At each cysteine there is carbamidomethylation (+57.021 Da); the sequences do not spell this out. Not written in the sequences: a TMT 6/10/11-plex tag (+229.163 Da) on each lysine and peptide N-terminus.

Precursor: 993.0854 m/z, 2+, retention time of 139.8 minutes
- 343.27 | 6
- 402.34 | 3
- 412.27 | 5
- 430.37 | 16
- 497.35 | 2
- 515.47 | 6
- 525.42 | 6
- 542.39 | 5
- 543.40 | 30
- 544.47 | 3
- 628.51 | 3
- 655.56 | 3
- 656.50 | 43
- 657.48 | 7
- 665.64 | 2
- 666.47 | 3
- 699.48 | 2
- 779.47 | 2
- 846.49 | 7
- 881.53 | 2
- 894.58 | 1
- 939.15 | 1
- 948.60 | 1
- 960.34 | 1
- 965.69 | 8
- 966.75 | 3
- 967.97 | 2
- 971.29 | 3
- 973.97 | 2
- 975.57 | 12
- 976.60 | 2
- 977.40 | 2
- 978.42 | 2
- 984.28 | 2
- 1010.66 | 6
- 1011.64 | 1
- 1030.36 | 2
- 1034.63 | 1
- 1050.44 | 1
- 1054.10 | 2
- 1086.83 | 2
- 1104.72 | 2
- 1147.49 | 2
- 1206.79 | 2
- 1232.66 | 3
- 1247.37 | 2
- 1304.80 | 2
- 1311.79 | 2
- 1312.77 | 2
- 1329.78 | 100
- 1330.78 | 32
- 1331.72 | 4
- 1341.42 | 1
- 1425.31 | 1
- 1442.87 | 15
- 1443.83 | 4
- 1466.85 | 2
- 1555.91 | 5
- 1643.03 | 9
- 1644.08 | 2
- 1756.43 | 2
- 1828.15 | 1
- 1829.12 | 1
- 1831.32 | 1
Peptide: LSIIPQEPVLFSGTVR
How sure: 0.99
Precursor mass error: +0.1 ppm
Bond coverage: 9 of 15
Source protein: ATP-binding cassette sub-family C member 5 (ABCC5, O15440)
Location: 1270-1285
Species: Homo sapiens
Observed mass: 1984.156 Da
Order taken from the database: P8-V9, F11-R16
Peaks accounted for:
666.47,y6
779.47,y7
975.57,y9
1104.72,y10
1232.66,y11
1329.78,y12
1442.87,y13
1555.91,y14
1643.03,y15
343.27,b1
430.37,b2
543.40,b3
656.50,b4
1010.66,b7
1206.79,b9
1311.79,y12-H2O
1312.77,y12-NH3
412.27,b2-H2O
525.42,b3-H2O
402.34,a2
515.47,a3
628.51,a4
544.47,b3 13C
657.48,b4 13C
976.60,y9 13C
1011.64,b7 13C
1330.78,y12 13C
1443.83,y13 13C
1644.08,y15 13C

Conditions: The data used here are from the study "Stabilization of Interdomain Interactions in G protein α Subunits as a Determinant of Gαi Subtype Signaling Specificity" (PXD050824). Organism of origin: Homo sapiens. Digest: trypsin. Precursors were fragmented using CID; instrument: Orbitrap Fusion. Fragment m/z values are accurate only to about 0.5.